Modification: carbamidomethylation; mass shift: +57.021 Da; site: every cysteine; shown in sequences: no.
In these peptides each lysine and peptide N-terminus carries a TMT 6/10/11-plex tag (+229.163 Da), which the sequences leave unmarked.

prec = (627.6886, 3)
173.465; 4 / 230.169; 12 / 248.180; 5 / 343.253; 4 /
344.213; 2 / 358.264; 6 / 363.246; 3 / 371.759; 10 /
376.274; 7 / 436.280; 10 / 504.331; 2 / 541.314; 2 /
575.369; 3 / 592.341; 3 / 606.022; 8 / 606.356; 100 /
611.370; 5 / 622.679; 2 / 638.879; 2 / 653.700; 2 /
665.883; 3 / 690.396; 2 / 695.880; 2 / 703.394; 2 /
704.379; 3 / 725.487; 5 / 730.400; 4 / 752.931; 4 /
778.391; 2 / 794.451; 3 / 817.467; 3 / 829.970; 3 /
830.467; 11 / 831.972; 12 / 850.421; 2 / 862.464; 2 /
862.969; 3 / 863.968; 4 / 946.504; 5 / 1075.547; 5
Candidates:
- M[+15.9949]VEYLEEPLRK, very strong, 99%
Precursor mass error: -2.3 ppm | Backbone bonds with an ion: 6 of 10 | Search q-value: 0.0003 | From protein: AP complex subunit beta (CTHT_0019150, G0S302) | Location: 123-133 | Species: Chaetomium thermophilum | Precursor neutral mass: 1880.044 Da
Peak annotations:
230.169	whole tag
358.264	y_1-H2O
363.246	y_4-NH3 2+
371.759	y_4 2+
376.274	y_1
436.280	y_5 2+
541.314	b_3-CH4SO
606.356	parent-CH4SO 3+
638.879	y_8 2+
703.394	y_9 2+
704.379	b_4-CH4SO
725.487	y_4-NH3
752.931	y_10 2+
817.467	b_5-CH4SO
946.504	b_6-CH4SO
1075.547	b_7-CH4SO

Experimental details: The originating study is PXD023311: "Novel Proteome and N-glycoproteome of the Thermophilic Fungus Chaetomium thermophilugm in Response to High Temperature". The sample analysed here came from Thermochaetoides thermophila. Conditions of this sample: strain: CGMCC 3.17990; material: mycelium; medium: CCM medium; time: 3 days growth; temperature: 30, 50 and 55 °C mixed in one TMT set; fraction: 17. Digest: trypsin. Data were collected with HCD fragmentation on Q Exactive Plus.